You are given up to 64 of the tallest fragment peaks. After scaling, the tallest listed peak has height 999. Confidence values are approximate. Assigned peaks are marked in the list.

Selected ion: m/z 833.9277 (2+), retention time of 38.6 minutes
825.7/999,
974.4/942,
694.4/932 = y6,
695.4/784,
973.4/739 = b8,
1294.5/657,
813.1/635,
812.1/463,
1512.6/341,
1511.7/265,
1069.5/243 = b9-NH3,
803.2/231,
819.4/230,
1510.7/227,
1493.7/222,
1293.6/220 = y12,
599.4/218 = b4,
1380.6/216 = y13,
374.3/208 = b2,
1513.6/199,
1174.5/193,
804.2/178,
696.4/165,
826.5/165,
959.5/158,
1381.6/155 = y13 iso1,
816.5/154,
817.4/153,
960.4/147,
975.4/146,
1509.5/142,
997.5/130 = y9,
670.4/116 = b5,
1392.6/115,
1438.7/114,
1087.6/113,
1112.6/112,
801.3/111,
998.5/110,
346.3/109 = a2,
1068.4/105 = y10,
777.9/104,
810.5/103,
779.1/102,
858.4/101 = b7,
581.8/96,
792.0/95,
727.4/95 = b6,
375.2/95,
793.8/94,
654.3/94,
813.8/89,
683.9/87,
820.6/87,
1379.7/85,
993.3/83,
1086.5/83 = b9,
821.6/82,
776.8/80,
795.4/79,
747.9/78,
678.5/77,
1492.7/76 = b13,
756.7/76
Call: (tmt)-GSPQAGMDLSFATR
Estimated probability: 0.99
Alternative assignments: -
Chemical formula: C68[13C]4H116N19[15N]O23S | Calculated monoisotopic mass: 1665.8347 Da | Precursor error: +3.7 ppm | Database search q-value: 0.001 | Protein's organism: Mus musculus | Neutral mass: 1665.841 Da | Order not fixed by the main ion series: P3-Q4, S10-T13

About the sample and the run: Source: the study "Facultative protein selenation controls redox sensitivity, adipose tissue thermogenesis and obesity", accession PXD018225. Sample organism: Mus musculus. Peptides were produced with trypsin as the protease. Recorded with CID fragmentation (instrument: LTQ Orbitrap Velos). Fragment tolerance: 0.5 m/z.